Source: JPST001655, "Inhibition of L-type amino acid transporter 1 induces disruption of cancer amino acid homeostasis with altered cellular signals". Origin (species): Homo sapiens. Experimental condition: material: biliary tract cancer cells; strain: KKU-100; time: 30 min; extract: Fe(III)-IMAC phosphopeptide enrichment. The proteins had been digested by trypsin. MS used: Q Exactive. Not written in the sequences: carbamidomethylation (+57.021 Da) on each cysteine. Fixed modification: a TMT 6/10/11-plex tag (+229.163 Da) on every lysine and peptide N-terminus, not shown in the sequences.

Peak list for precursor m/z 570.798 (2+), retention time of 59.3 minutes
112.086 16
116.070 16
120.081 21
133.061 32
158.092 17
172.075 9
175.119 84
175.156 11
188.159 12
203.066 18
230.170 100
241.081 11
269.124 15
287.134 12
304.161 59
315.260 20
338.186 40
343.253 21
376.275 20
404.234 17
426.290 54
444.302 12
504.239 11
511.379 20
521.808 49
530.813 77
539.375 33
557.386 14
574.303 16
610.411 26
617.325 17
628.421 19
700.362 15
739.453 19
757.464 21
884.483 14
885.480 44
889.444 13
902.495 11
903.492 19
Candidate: LT(+79.97)IAEER
Confidence: likely
Other candidates: LT(+79.97)LAEER, unlikely
Fragment ions (best match): whole tag (230.170), y1 (175.119), y2 (304.161), b2-98 (426.290), precursor-98(2+) (521.808), b3-98 (539.375), b4-98 (610.411), b1 (343.253), a1 (315.260), b5-98 (739.453), y5 (617.325), y1-17 (158.092), imm R-17 (112.086), y6-98 (700.362), y2-17 (287.134), y4 (504.239)